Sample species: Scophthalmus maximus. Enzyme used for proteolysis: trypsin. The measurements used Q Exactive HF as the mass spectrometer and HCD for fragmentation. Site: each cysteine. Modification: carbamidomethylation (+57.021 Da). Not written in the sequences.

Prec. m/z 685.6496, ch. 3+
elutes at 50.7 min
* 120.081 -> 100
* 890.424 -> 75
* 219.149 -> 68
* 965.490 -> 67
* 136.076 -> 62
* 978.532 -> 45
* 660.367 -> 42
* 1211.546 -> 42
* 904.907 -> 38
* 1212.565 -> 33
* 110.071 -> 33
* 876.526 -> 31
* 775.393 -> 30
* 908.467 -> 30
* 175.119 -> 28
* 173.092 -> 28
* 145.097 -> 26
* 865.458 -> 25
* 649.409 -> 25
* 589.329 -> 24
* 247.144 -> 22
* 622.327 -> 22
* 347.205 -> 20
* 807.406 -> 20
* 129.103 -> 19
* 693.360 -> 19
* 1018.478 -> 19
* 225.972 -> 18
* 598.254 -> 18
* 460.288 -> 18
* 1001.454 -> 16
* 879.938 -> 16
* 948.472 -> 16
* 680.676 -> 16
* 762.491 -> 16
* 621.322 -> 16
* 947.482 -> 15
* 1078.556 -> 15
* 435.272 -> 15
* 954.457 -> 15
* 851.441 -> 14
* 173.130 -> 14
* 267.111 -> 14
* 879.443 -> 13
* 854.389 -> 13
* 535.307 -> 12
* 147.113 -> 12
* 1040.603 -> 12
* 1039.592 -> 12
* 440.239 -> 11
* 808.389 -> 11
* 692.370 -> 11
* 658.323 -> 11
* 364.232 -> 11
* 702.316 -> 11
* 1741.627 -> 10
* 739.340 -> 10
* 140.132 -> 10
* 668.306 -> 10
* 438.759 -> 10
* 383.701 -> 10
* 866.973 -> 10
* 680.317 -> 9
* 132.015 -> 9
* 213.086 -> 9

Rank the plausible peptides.
FVTTEHEPCFDAADFIR
Match confidence: secure, 99%

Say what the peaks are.
imm(H): 110.071
imm(F): 120.081
y1: 175.119
a2: 219.149
b2: 247.144
y3: 435.272
y6: 692.370
y12++: 739.340
y7: 807.406
y14++: 854.389
y15++: 904.907
y8: 954.457
y10: 1211.546

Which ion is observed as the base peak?
m/z 120.081: imm(F), the immonium ion of phenylalanine.

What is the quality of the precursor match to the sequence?
Referenced to the computed m/z of 685.6474, the error is +3.2 ppm.

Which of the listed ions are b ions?
b2.